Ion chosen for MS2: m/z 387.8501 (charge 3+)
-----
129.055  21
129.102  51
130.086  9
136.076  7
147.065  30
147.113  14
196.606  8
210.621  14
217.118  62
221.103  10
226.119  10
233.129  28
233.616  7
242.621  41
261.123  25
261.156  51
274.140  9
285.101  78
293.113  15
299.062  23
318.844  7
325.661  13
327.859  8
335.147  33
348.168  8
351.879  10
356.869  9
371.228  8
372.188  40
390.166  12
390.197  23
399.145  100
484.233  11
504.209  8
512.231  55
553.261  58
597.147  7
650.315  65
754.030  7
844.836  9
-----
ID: M[Oxidation]HNIPYENK [98%]
Modifications: oxidation on M1
Elemental formula: C50H76N14O16S
Monoisotopic mass: 1160.5284 Da
Intensity explained: 70%
Order not fixed by the main ion series: M1-H2
Fragment ions: y1-H2O (129.102); y1-NH3 (130.086); immonium Y (136.076); y1 (147.113); b2-CH4SO (221.103); internal-PY-CO (233.129); internal-PY (261.123); y2 (261.156); b2 (285.101); internal-YE (293.113); y5^2+ (325.661); b3-CH4SO (335.147); y3-H2O (372.188); internal-PYE (390.166); y3 (390.197); b3 (399.145); a4 (484.233); internal-PYEN (504.209); b4 (512.231); y4 (553.261); y5 (650.315)

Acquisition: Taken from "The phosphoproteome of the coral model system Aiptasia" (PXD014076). Sample from Exaiptasia diaphana. Sample conditions: material: whole anemones; extract: TiO2 phosphopeptide enrichment after high pH fractionation. Peptides were generated by digestion with trypsin. Processing: isotope clusters collapsed and converted to charge 1; other peaks left as measured.